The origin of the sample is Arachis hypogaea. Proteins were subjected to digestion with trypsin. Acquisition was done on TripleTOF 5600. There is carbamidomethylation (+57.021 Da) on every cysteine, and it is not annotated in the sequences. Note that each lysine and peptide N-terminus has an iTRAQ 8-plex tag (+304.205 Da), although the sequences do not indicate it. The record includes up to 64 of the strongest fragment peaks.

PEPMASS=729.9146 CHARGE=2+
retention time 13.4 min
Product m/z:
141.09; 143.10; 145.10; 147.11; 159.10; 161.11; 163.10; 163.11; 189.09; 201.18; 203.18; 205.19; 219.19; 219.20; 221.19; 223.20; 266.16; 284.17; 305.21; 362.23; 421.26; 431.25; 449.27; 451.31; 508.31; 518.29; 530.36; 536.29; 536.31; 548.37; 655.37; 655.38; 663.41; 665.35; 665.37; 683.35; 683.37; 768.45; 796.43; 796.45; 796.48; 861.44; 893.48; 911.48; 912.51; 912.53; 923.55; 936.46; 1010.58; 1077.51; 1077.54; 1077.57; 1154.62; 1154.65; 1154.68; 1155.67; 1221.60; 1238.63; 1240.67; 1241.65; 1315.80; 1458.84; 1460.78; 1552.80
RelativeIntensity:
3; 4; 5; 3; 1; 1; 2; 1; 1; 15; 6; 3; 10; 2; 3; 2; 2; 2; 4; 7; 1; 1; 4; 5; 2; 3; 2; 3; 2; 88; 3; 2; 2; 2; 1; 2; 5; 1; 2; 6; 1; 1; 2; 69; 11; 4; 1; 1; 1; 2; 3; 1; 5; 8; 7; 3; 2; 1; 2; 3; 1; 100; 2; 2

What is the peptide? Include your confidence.
GSSFLDPK (prob. 0.99)

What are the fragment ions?
y1: 451.31
y2: 548.37
y3: 663.41
y5: 923.55
y6: 1010.58
b1: 362.23
b2: 449.27
b4: 683.37
b5: 796.45
b6: 911.48
y2-H2O: 530.36
b2-H2O: 431.25
b3-H2O: 518.29
b4-H2O: 665.35
b6-H2O: 893.48
a2: 421.26
a3: 508.31
precursor: 1458.84

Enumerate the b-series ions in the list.
b1, b2, b4, b5 and b6.